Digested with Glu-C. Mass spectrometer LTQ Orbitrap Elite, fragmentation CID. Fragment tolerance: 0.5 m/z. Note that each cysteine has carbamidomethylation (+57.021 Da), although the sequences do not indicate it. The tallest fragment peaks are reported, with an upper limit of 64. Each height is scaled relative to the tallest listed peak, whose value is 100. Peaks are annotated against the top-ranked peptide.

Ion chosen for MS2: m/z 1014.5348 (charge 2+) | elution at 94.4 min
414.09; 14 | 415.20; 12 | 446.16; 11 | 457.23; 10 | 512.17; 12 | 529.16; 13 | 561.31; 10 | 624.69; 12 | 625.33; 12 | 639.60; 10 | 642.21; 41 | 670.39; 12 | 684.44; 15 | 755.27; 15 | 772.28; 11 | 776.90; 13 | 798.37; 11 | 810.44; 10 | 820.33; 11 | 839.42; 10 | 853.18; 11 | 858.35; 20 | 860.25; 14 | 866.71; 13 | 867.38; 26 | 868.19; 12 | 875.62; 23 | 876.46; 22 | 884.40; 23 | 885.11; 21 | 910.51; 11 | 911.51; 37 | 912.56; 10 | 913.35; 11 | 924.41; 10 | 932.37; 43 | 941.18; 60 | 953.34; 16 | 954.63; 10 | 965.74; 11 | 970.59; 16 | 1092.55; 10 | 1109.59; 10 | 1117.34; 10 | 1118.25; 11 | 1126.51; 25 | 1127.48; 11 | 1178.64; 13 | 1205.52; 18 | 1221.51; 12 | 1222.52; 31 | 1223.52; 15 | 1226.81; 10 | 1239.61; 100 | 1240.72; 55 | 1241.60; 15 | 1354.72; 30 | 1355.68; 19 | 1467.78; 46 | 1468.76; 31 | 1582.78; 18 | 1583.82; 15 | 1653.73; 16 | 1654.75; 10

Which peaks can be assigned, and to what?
{"y4": 446.16, "y5": 561.31, "y10": 1117.34, "b4": 457.23, "b6": 684.44, "b7": 798.37, "b8": 911.51, "b10": 1126.51, "b11": 1239.61, "b12": 1354.72, "b13": 1467.78, "b14": 1582.78, "b15": 1653.73, "b17^2+": 941.18, "y7-NH3": 772.28, "b10-NH3": 1109.59, "y8-H2O or b16^2+": 884.40, "b8 isotope": 912.56, "b10 isotope": 1127.48, "b11 isotope": 1240.72, "b12 isotope": 1355.68, "b13 isotope": 1468.76, "b14 isotope": 1583.82, "b15 isotope": 1654.75}

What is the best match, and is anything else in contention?
LQKSLNNLNTIDIDANLE
Match confidence: confident

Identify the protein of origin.
26S proteasome regulatory subunit rpn501 (rpn501, P0CU17), residues 16 to 33.